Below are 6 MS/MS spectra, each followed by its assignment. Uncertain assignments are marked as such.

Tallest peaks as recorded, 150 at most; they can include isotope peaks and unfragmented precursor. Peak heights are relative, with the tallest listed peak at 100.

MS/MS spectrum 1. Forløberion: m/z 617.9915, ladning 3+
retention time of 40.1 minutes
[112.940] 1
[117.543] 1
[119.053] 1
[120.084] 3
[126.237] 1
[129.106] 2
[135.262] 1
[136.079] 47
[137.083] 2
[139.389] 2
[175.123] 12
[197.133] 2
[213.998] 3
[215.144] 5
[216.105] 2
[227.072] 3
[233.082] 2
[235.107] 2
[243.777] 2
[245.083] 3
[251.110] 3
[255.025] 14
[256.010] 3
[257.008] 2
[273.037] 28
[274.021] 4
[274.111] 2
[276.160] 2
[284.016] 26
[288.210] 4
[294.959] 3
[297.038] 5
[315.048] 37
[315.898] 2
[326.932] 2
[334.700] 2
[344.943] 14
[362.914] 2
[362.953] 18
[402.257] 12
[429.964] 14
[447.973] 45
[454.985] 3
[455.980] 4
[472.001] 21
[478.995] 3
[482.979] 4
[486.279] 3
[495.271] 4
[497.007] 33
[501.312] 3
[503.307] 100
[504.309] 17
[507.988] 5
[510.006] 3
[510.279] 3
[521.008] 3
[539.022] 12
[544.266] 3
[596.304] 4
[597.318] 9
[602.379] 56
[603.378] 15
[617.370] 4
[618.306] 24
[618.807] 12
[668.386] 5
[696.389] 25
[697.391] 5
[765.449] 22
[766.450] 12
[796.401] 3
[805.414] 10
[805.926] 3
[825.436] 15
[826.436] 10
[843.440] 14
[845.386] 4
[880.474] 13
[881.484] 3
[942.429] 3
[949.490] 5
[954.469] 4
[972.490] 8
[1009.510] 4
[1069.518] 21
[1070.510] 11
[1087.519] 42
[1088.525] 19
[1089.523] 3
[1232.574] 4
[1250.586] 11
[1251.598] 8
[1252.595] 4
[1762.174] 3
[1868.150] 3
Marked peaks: 1009.51 y8, 843.44 b7, 972.49 b8, 1087.52 b9, 544.27 b9++, 1250.59 b10, 696.39 b6-H2O, 825.44 b7-H2O, 954.47 b8-H2O, 1069.52 b9-H2O, 1232.57 b10-H2O, 697.39 b6-H2O isotope, 826.44 b7-H2O isotope, 1088.53 b9 isotope, 1089.52 b9 2nd isotope, 1251.60 b10 isotope, 1252.60 b10 2nd isotope
Sequences that fit:
- (+43.01)-KVEKSVEEDYVTNIR | 0.80

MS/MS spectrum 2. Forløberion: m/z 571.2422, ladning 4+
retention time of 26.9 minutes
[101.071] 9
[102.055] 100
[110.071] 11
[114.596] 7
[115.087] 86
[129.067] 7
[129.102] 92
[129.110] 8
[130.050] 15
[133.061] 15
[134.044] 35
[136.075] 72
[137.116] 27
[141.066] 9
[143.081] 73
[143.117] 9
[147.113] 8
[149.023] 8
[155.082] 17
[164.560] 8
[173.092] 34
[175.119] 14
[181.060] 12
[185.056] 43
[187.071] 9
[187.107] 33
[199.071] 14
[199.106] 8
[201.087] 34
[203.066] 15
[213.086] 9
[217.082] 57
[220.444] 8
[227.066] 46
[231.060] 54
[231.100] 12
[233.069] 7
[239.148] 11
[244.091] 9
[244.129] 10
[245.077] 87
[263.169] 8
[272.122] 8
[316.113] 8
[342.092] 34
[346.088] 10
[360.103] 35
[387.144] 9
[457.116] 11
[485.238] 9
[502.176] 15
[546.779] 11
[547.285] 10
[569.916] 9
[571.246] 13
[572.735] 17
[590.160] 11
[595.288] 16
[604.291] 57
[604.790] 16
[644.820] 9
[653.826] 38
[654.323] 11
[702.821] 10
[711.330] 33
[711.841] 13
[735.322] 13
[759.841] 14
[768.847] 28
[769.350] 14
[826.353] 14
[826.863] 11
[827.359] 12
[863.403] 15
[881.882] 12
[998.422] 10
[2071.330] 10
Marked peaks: 134.04 y1, 735.32 y6, 863.40 y7, 546.78 y9++, 604.29 y10++, 653.83 y11++, 711.33 y12++, 768.85 y13++, 826.35 y14++, 143.08 b2, 272.12 b3, 387.14 b4, 502.18 b5, 245.08 y2-H2O, 360.10 y3-H2O, 595.29 y10-H2O++, 644.82 y11-H2O++, 702.82 y12-NH3++, 759.84 y13-H2O++, 881.88 y15-H2O++, 115.09 a2, 244.13 a3, 316.11 int. AED, 346.09 int. DDD, 101.07 immonium Q, 102.06 immonium E, 547.29 y9++ isotope, 604.79 y10++ isotope, 654.32 y11++ isotope, 769.35 y13++ isotope
Sequences that fit:
- AAEDDEDDDVDTKKQKTDED | 0.99
Error: +1.9 ppm
Matched intensity: 47%
Bonds covered: 13 of 19
Order taken from the database: T12-K13, Q15-E19

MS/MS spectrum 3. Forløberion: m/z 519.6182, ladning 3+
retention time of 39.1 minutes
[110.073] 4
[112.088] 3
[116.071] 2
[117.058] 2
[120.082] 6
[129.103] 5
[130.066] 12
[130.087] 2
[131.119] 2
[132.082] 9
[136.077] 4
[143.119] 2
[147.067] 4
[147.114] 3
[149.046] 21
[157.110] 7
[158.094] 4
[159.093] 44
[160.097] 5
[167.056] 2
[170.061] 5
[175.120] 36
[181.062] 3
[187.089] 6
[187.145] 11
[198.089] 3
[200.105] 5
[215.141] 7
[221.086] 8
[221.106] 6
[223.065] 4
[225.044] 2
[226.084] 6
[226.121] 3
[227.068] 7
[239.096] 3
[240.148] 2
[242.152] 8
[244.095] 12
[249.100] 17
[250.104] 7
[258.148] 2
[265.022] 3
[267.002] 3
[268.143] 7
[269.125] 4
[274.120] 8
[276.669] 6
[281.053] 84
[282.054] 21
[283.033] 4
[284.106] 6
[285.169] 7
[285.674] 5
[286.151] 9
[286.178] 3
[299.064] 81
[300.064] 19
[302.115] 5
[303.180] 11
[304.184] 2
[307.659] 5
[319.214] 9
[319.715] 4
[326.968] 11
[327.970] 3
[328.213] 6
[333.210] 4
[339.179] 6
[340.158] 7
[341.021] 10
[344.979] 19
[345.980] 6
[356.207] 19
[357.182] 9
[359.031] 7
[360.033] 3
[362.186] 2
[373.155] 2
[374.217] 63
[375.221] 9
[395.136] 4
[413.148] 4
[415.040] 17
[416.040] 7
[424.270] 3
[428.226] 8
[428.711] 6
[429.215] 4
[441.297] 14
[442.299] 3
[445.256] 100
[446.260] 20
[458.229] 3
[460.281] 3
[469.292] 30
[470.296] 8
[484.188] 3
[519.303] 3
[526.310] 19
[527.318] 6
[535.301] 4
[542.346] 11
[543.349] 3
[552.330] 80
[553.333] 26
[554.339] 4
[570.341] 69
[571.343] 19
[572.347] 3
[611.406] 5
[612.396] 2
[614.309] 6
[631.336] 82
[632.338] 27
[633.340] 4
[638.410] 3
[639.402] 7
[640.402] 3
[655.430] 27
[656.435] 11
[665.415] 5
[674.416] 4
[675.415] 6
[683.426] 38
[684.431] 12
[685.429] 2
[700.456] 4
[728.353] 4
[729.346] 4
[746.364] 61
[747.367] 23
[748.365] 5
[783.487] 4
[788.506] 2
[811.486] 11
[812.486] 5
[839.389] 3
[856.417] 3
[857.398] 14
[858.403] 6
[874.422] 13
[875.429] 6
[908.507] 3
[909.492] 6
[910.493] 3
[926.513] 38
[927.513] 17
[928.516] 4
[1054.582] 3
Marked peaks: 175.12 y1, 303.18 y2, 374.22 y3, 445.26 y4, 631.34 y5, 746.36 y6, 874.42 y7, 285.17 b2, 356.21 b3, 469.29 b4, 570.34 b5, 285.67 b5++, 683.43 b6, 811.49 b7, 926.51 b8, 157.11 y1-H2O, 158.09 y1-NH3, 286.15 y2-NH3, 428.23 y4-NH3, 614.31 y5-NH3, 307.66 y5-NH3++, 728.35 y6-H2O, 856.42 y7-H2O, 857.40 y7-NH3, 428.71 y7-H2O++, 268.14 b2-NH3, 339.18 b3-NH3, 552.33 b5-H2O, 276.67 b5-H2O++, 665.42 b6-H2O, 333.21 b6-H2O++, 908.51 b8-H2O, 909.49 b8-NH3, 328.21 a3, 441.30 a4, 542.35 a5, 655.43 a6, 783.49 a7, 187.15 int. LT-CO, 200.11 int. QA, 215.14 int. LT, 242.15 int. LQ, 244.10 int. QD, 274.12 int. DW-CO, 286.18 int. ALT, 302.12 int. DW, 357.18 int. LQD, 373.16 int. DWA, 458.23 int. TLQD, 112.09 immonium R-NH3, 159.09 immonium W, 160.10 immonium W isotope, 304.18 y2 isotope, 375.22 y3 isotope, 429.22 y7-H2O++ isotope, 442.30 a4 isotope, 446.26 y4 isotope, 470.30 b4 isotope, 543.35 a5 isotope, 553.33 b5-H2O isotope, 554.34 b5-H2O 2nd isotope, 571.34 b5 isotope, 572.35 b5 2nd isotope, 632.34 y5 isotope, 633.34 y5 2nd isotope, 656.44 a6 isotope, 684.43 b6 isotope, 685.43 b6 2nd isotope, 747.37 y6 isotope, 748.37 y6 2nd isotope, 812.49 b7 isotope, 858.40 y7-NH3 isotope, 875.43 y7 isotope, 910.49 b8-NH3 isotope, 927.51 b8 isotope, 928.52 b8 2nd isotope
Sequences that fit:
- RQALTLQDWAAQR | 0.99
Error: +7.0 ppm
Matched intensity: 66%
Bonds covered: 11 of 12
Order taken from the database: R1-Q2

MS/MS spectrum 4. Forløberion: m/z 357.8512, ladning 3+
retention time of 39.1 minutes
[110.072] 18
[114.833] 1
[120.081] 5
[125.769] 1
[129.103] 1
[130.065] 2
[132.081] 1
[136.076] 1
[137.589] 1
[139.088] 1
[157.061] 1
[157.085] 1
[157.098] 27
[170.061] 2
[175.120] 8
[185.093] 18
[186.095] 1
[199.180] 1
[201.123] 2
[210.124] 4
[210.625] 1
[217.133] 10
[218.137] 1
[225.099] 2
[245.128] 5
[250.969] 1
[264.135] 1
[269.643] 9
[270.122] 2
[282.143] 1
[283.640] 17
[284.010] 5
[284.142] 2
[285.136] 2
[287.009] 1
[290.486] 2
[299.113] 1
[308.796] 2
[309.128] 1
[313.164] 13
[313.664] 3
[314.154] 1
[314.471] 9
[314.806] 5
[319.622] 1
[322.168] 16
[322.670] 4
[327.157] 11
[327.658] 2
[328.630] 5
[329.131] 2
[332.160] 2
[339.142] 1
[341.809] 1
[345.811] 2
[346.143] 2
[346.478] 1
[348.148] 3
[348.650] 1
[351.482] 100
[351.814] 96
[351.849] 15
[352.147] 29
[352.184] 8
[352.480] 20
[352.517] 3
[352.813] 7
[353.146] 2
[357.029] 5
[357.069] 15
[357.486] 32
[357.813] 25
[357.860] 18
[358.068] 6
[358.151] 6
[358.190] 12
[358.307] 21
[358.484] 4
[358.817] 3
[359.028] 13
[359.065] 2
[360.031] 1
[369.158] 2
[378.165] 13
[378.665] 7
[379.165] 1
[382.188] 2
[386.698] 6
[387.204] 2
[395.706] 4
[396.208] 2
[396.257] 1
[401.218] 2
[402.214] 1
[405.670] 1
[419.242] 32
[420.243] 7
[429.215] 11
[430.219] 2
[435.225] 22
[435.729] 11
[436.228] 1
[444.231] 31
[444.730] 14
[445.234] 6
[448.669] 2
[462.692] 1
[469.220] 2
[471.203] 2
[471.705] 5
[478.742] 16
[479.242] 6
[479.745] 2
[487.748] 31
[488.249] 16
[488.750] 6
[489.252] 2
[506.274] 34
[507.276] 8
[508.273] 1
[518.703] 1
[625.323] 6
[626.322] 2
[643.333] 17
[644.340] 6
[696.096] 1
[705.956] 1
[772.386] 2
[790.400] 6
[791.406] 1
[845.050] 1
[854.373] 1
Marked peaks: 175.12 y1, 419.24 y3, 210.12 y3++, 506.27 y4, 643.33 y5, 322.17 y5++, 790.40 y6, 395.71 y6++, 444.23 y7++, 487.75 y8++, 185.09 b2, 282.14 b3, 429.22 b4, 283.64 b5++, 327.16 b6++, 402.21 y3-NH3, 245.13 y4-NH3++, 625.32 y5-H2O, 313.16 y5-H2O++, 772.39 y6-H2O, 386.70 y6-H2O++, 435.23 y7-H2O++, 478.74 y8-H2O++, 264.14 b3-H2O, 157.10 a2, 401.22 a4, 351.85 parent-H2O+++, 225.10 int. HS, 285.14 int. FH, 332.16 int. SPF, 382.19 int. PFH, 469.22 int. SPFH, 110.07 immonium H, 120.08 immonium F, 186.10 b2 isotope, 210.63 y3++ isotope, 284.14 b5++ isotope, 313.66 y5-H2O++ isotope, 322.67 y5++ isotope, 327.66 b6++ isotope, 352.18 parent-H2O+++ isotope, 352.52 parent-H2O+++ 2nd isotope, 396.21 y6++ isotope, 420.24 y3 isotope, 430.22 b4 isotope, 435.73 y7-H2O++ isotope, 436.23 y7-H2O++ 2nd isotope, 444.73 y7++ isotope, 445.23 y7++ 2nd isotope, 479.24 y8-H2O++ isotope, 479.75 y8-H2O++ 2nd isotope, 488.25 y8++ isotope, 488.75 y8++ 2nd isotope, 489.25 y8++ 3rd isotope, 507.28 y4 isotope, 626.32 y5-H2O isotope, 644.34 y5 isotope, 791.41 y6 isotope
Sequences that fit:
- PSPFHSPFR | 0.99
Error: +1.9 ppm
Matched intensity: 48%
Bonds covered: 7 of 8
Order taken from the database: P7-F8

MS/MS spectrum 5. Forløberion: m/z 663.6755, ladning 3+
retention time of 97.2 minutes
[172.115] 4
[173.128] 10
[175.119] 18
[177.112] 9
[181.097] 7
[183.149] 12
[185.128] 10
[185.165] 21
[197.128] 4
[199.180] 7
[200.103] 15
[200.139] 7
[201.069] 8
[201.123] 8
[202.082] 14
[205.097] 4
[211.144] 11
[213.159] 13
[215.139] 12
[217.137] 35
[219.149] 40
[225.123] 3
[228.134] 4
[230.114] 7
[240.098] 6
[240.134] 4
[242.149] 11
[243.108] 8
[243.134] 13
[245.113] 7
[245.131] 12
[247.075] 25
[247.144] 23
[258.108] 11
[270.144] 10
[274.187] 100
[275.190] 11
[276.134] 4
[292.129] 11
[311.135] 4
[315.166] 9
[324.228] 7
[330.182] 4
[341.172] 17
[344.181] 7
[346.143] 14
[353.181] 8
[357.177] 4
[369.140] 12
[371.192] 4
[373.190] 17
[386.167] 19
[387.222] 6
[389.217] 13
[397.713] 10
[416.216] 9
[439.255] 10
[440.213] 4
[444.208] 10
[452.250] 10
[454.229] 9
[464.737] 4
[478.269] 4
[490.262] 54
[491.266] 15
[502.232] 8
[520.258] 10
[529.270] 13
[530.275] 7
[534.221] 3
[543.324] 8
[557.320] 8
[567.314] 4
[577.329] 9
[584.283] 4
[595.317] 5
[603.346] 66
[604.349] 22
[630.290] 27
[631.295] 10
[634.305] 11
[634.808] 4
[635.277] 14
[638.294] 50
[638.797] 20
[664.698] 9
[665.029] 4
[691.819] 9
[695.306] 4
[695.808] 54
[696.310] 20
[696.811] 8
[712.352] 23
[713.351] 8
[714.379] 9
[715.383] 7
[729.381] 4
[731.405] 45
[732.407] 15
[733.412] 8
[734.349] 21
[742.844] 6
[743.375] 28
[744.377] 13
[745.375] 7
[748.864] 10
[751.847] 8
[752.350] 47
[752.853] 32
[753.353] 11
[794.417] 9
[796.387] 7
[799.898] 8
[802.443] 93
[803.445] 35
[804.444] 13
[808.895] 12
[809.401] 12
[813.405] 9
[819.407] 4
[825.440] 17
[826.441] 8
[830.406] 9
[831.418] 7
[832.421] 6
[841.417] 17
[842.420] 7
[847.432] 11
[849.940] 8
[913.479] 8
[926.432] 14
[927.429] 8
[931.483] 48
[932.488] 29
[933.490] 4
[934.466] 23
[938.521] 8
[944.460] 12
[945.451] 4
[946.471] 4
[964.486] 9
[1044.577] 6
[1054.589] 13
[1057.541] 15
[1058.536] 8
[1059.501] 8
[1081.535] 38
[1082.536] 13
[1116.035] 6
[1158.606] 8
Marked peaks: 175.12 y1, 274.19 y2, 389.22 y3, 490.26 y4, 603.35 y5, 731.41 y6, 802.44 y7, 931.48 y8, 1044.58 y9, 1158.61 y10, 245.13 b2, 373.19 b3, 502.23 b4, 630.29 b5, 743.38 b6, 830.41 b7, 1057.54 b9, 714.38 y6-NH3, 913.48 y8-H2O, 799.90 y14-NH3++, 926.43 b8-H2O, 217.14 a2, 715.38 a6, 315.17 int. ISN, 353.18 int. IQE-H2O, 357.18 int. NLE, 371.19 int. IQE, 386.17 int. QEQ, 444.21 int. SNLE, 275.19 y2 isotope, 491.27 y4 isotope, 604.35 y5 isotope, 631.30 b5 isotope, 732.41 y6 isotope, 733.41 y6 2nd isotope, 744.38 b6 isotope, 745.38 b6 2nd isotope, 803.45 y7 isotope, 804.44 y7 2nd isotope, 927.43 b8-H2O isotope, 932.49 y8 isotope, 933.49 y8 2nd isotope, 1058.54 b9 isotope
Sequences that fit:
- MIQEQISNLEAQITDVR selected as M+1 | 0.90
Matched intensity: 43%
Bonds covered: 15 of 16
Order taken from the database: M1-I2

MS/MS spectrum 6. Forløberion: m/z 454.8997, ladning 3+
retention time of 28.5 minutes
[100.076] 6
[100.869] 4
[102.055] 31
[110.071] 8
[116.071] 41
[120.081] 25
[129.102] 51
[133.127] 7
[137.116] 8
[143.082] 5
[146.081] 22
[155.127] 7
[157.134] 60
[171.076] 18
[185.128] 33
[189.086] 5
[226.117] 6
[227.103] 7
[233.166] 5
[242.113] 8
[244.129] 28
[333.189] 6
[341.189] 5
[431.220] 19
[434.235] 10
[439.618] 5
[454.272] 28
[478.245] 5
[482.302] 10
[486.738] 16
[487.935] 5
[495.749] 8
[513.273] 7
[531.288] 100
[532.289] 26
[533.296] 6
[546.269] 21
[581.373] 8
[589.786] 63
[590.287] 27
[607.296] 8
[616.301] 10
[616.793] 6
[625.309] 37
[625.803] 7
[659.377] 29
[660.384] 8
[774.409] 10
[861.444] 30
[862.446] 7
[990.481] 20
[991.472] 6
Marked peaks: 333.19 y3, 434.24 y4, 531.29 y5, 659.38 y6, 774.41 y7, 861.44 y8, 431.22 y8++, 990.48 y9, 495.75 y9++, 546.27 y10++, 589.79 y11++, 625.31 y12++, 185.13 b2, 513.27 y5-H2O, 486.74 y9-H2O++, 616.30 y12-H2O++, 616.79 y12-NH3++, 157.13 a2, 171.08 int. ST-H2O, 189.09 int. ST, 244.13 int. DK, 102.06 immonium E, 532.29 y5 isotope, 533.30 y5 2nd isotope, 590.29 y11++ isotope, 660.38 y6 isotope, 862.45 y8 isotope
Sequences that fit:
- LASTESDKPTTGR | 0.99
Error: -1.0 ppm
Matched intensity: 69%
Bonds covered: 10 of 12
Order taken from the database: T11-R13

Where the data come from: The origin of the sample is Homo sapiens. These are HCD spectra.